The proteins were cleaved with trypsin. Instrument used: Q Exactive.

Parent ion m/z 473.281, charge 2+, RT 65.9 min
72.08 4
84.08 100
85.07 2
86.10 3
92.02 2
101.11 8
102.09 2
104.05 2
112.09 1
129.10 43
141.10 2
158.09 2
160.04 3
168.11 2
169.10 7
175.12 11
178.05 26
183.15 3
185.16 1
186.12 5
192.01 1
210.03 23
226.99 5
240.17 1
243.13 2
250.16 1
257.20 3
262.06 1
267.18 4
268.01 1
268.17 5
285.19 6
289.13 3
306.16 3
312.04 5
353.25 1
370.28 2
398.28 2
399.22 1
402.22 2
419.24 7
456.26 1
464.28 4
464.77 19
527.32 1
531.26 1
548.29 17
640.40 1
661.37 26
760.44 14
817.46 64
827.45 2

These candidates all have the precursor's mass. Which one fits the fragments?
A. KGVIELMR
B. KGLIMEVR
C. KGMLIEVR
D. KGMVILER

Answer: A, KGVIELMR. b and y ions matched in the spectrum: 12 for A, 4 for B, 4 for C and 4 for D.

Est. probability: 99%
Interpreted peaks: imm K-NH3 = 84.08, y(7) = 817.46, y(5) = 661.37, p-NH3^2 = 464.77, y(4) = 548.29, y(6) = 760.44, y(1) = 175.12, a(1) = 101.11, y(3) = 419.24, b(2)-NH3 = 169.10, b(3) = 285.19, b(2) = 186.12, b(3)-NH3 = 268.17, imm V = 72.08, b(3)-H2O = 267.18, p-H2O^2 = 464.28, imm L/I = 86.10, y(2)-NH3 = 289.13, a(3) = 257.20, y(2) = 306.16, b(2)-H2O = 168.11, a(4) = 370.28, b(4) = 398.28, imm M = 104.05, int IE = 243.13, y(1)-NH3 = 158.09, y(3)-NH3 = 402.22, int GVIE = 399.22, b(6) = 640.40, b(5) = 527.32, imm R-NH3 = 112.09, y(4)-NH3 = 531.26